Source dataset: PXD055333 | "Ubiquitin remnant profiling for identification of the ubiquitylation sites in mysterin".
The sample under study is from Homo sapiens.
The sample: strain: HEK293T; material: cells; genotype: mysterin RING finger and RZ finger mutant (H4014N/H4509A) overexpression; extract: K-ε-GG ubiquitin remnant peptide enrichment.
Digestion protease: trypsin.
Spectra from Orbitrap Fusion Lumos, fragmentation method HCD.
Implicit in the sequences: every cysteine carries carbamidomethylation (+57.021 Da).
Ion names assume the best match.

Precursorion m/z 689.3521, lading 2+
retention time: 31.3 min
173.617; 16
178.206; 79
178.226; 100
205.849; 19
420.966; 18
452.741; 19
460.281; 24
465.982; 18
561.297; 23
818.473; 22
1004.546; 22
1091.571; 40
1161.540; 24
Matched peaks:
- 460.281: y3 +K[+114.0429]AK
- 818.473: y7
- 1004.546: y9 +AD
- 1091.571: y10 +S
Peptide: TGQSADSGTIK[+114.0429]AK [likely]; TGQSADSGTIKAK[+114.0429] [long shot]
From protein: Golgi-associated PDZ and coiled-coil motif-containing protein (GOPC, Q9HD26)
Protein's organism: Homo sapiens
Neutral mass: 1376.690 Da